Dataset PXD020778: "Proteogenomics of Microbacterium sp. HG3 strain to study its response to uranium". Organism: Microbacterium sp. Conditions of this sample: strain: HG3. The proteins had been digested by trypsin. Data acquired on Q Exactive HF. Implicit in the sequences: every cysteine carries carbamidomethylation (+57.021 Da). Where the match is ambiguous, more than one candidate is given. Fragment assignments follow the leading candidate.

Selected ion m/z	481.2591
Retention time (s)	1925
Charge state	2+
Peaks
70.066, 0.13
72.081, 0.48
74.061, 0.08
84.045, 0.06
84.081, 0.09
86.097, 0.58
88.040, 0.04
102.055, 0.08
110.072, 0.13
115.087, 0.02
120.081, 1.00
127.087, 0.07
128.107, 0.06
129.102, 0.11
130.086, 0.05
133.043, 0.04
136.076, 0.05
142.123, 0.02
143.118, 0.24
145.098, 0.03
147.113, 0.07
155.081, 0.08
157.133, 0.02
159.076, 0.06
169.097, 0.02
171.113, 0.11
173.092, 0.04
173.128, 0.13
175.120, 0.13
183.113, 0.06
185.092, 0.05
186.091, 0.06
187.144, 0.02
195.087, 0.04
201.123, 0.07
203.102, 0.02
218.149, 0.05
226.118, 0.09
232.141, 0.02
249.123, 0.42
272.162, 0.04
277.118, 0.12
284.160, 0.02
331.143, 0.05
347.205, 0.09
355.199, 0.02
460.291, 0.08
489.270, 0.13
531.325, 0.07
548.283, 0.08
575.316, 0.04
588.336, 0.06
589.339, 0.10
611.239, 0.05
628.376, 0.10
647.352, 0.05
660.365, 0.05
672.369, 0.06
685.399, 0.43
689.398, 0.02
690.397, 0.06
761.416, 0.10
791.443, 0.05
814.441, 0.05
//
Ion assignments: {"175.120": "y1+ +R", "347.205": "y3+ +AT", "460.291": "y4+ +L", "531.325": "y5+ +A", "628.376": "y6+ +P", "685.399": "y7+ +G", "814.441": "y8+ +E", "277.118": "b2+ +FE", "249.123": "a2+", "127.087": "GP-CO internal", "145.098": "AT-CO internal", "155.081": "GP internal", "169.097": "PA internal", "173.092": "AT internal", "226.118": "GPA internal", "70.066": "immonium P", "74.061": "immonium T", "84.045": "immonium E-H2O", "86.097": "immonium L/I", "102.055": "immonium E", "120.081": "immonium F"}
Candidate: FEGPALATR
Estimated confidence: very strong
Mods: none | Share of listed intensity explained: 55% | Cleavages seen: 7 of 8